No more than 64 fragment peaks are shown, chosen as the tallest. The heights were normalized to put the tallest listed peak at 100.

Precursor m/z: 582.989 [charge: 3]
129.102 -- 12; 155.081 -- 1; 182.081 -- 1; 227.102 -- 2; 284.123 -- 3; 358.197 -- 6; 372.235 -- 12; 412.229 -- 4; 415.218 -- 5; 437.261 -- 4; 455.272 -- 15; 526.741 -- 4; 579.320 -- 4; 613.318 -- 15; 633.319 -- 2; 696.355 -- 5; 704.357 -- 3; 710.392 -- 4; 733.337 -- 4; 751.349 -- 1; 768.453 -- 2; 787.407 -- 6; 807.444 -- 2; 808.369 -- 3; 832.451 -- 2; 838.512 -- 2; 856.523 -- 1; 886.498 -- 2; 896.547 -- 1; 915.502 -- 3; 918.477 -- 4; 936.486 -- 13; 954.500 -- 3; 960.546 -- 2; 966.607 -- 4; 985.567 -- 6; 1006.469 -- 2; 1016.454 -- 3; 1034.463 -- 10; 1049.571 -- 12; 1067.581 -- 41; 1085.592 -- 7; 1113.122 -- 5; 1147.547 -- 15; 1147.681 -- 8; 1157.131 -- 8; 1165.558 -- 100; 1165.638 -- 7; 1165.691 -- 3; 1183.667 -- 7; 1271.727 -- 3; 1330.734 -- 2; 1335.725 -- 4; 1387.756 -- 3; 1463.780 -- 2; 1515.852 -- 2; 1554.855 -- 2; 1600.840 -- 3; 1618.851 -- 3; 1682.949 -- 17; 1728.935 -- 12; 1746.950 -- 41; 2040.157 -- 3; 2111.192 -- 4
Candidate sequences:
  RVMM[Oxidation]VAKKFLDAGHK [possible, 50%]
  RVM[Oxidation]MVAKKFLDAGHK [possible, 40%]
Source protein: Protein disulfide-isomerase A3 (PDIA3, P30101) | Species: Homo sapiens
Explained peaks (best match):
mz,ion
412.229,y4
787.407,y7
915.502,y8
633.319,b5
704.357,b6
832.451,b7
960.546,b8
1335.725,b11
1463.780,b13
1600.840,b14
129.102,y1-H2O
768.453,b7-CH4SO
896.547,b8-CH4SO
1271.727,b11-CH4SO
1746.950,prec

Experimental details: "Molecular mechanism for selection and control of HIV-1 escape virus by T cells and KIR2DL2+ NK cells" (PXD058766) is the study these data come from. Organisms in this study: Homo sapiens and Human immunodeficiency virus 1. Keep in mind that nobody digested this sample with a protease before measuring it. The peptides were measured on Q Exactive HF.